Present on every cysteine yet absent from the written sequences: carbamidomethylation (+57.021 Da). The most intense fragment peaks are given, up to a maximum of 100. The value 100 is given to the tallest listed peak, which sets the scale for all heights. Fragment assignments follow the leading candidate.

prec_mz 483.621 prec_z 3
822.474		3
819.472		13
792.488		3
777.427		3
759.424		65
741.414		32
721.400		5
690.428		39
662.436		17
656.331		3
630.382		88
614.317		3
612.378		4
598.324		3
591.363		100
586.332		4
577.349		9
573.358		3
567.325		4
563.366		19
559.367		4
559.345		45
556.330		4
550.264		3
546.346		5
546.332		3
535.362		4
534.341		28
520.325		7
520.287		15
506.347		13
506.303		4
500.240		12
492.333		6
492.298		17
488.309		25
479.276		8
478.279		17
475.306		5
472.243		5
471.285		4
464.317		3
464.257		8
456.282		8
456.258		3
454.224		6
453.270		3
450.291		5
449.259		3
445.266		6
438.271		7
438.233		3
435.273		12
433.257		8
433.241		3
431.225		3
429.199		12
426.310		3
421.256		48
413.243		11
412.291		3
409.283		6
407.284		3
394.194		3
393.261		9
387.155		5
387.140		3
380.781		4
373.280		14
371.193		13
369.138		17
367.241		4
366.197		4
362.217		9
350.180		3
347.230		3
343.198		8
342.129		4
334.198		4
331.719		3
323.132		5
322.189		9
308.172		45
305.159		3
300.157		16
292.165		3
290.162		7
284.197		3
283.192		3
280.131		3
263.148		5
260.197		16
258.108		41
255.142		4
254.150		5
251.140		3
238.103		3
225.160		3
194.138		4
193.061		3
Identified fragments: 258.11 -> int(AAD), 260.20 -> y2, 284.20 -> int(LLG), 290.16 -> b3-H2O, 300.16 -> int(VEA), 308.17 -> b3, 322.19 -> int(AHL), 371.19 -> int(VEAA), 373.28 -> y3, 393.26 -> a4, 413.24 -> int(ADLL), 421.26 -> b4, 435.27 -> int(AHLL), 449.26 -> y9-H2O^2, 471.29 -> y4-NH3, 488.31 -> y4, 506.35 -> a5, 534.34 -> b5, 559.35 -> y5, 563.37 -> a6, 586.33 -> b12-H2O^2, 591.36 -> b6, 612.38 -> y6-H2O, 630.38 -> y6, 662.44 -> a7, 690.43 -> b7, 741.41 -> y7-H2O, 759.42 -> y7, 819.47 -> b8
Match: VAHLLGVEAADLLK (uncertain) or VAHLLGVEAADLIK (uncertain)

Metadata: The biological material was derived from Adineta vaga. Sample conditions: material: whole animal soluble protein extract. The proteins were cleaved with trypsin. MS used: timsTOF Pro.